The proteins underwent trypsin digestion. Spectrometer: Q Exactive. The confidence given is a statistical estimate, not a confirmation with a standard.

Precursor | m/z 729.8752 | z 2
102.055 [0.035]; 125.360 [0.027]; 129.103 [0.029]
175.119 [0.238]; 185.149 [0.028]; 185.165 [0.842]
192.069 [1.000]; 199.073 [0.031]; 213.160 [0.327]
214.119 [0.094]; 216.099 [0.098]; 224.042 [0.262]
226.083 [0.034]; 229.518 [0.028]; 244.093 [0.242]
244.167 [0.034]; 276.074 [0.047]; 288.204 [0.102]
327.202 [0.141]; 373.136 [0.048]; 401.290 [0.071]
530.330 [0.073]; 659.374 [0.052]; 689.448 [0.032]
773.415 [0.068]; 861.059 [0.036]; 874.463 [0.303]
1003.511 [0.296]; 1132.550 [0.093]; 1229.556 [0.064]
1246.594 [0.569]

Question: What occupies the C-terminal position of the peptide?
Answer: Arginine, symbol R.

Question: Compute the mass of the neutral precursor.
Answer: Result 1457.736 Da; calc: (m/z − 1.00728) × 2.

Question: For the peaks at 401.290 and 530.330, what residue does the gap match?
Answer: The distance between the peaks is 129.040, which fits the residue mass of glutamate (E), 129.043.

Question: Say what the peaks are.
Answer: 175.12 y(1) +R, 288.20 y(2) +I, 401.29 y(3) +L, 530.33 y(4) +E, 659.37 y(5) +E, 773.42 y(6) +N, 874.46 y(7) +T, 1003.51 y(8) +E, 1132.55 y(9) +E, 1246.59 y(10) +N, 213.16 b(2) +IV, 327.20 b(3) +N, 1229.56 y(10)-NH3, 185.17 a(2), 214.12 internal VN, 216.10 internal TN, 226.08 internal NE-H2O, 244.09 internal NE, 373.14 internal NEE, 102.06 imm. E

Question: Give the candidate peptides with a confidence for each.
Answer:
1) IVNEETNEELIR (secure, 99%)

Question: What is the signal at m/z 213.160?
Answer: Peak at m/z 213.160, assigned b(2): the first 2 residues (IV), charge 1+.

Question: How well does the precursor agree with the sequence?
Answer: Using the theoretical m/z of 729.8754, one obtains an error of -0.2 ppm.

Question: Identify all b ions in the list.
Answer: b2 and b3.

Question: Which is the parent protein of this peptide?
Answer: General stress protein 16U (yceD, P80875), residues 132 to 143.